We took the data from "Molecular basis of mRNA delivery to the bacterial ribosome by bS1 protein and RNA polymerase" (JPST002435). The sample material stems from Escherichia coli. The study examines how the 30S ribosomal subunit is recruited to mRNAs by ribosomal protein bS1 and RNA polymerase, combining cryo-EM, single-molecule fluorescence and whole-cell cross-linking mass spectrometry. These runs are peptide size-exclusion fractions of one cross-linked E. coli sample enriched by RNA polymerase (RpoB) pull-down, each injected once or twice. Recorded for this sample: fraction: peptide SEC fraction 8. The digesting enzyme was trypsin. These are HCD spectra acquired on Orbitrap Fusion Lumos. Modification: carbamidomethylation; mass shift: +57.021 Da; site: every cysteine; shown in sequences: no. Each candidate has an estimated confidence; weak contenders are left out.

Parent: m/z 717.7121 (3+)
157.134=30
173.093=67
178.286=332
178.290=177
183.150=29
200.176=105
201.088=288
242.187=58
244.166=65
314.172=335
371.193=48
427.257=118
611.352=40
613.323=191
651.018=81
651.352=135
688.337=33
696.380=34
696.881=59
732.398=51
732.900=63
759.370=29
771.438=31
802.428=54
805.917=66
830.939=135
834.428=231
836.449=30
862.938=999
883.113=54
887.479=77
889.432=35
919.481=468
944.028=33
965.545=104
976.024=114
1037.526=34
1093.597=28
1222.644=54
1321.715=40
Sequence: GE[+14.0157]ILGGM[+15.9949]AAVEQPEKPAAQPK, probability 0.90
Mods: methylation on E2 and oxidation on M7
Elemental formula: C93H155N25O31S
Calculated monoisotopic mass: 2150.1042 Da
Matched intensity: 82%
Protein match: Small ribosomal subunit protein uS3 (rpsC, P0A7V5)
Residues: 205-225
Organism: Escherichia coli
Observed mass: 2150.114 Da
Residues the ladder does not order: G1-E2, P13-K15, P16-Q19, P20-K21
Explained peaks: [(244.17, "y2 +PK"), (611.35, "y6"), (965.55, "y9 +PEK"), (1093.60, "y10 +Q"), (1222.64, "y11 +E"), (1321.72, "y12 +V"), (696.88, "y13^2+ +A"), (732.40, "y14^2+ +A"), (805.92, "y15^2+ +M[+15.9949]"), (834.43, "y16^2+ +G"), (862.94, "y17^2+ +G"), (919.48, "y18^2+ +L"), (613.32, "y18^3+"), (976.02, "y19^2+ +I"), (651.02, "y19^3+"), (201.09, "b2 +GE[+14.0157]"), (314.17, "b3 +I"), (427.26, "b4 +L"), (688.34, "b7 +GGM[+15.9949]"), (759.37, "b8 +A"), (802.43, "y16-CH4SO^2+"), (830.94, "y17-CH4SO^2+"), (887.48, "y18-CH4SO^2+"), (944.03, "y19-CH4SO^2+"), (173.09, "a2"), (696.38, "prec-CH4SO^3+"), (371.19, "AAVE internal"), (651.35, "y19^3+ isotope"), (732.90, "y14^2+ isotope")]